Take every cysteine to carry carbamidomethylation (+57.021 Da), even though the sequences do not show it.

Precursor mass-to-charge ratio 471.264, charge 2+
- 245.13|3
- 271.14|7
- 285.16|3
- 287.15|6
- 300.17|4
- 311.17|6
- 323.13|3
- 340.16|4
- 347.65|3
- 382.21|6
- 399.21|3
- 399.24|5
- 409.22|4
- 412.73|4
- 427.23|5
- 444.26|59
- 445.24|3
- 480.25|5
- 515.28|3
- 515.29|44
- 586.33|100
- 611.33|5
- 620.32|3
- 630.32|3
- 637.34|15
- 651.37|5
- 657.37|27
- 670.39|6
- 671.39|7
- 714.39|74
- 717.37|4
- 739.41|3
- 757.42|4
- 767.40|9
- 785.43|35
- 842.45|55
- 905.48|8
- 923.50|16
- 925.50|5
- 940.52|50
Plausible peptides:
1. VGAGAAAPTAR: 99%
Mods: none
Share of listed intensity explained: 70%
Neutral mass: 940.513 Da
Order not shown by the fragments: P8-A10
Ion assignments:
m/z 444.26: y4+
m/z 515.29: y5+ +A
m/z 586.33: y6+ +A
m/z 657.37: y7+ +A
m/z 714.39: y8+ +G
m/z 785.43: y9+ +A
m/z 842.45: y10+ +G
m/z 285.16: b4+
m/z 427.23: b6+ +AA
m/z 767.40: b10+
m/z 409.22: b6-H2O+
m/z 480.25: b7-H2O+
m/z 739.41: a10+
m/z 311.17: internal AAAP

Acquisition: Sampled organism(s): Brucella abortus. Sample conditions: material: cell lysate; extract: Strep-tag affinity pull-down of MpcA (MagStrep XT beads). Proteins were cut into peptides with trypsin. Tandem mass spectra were obtained on timsTOF Pro.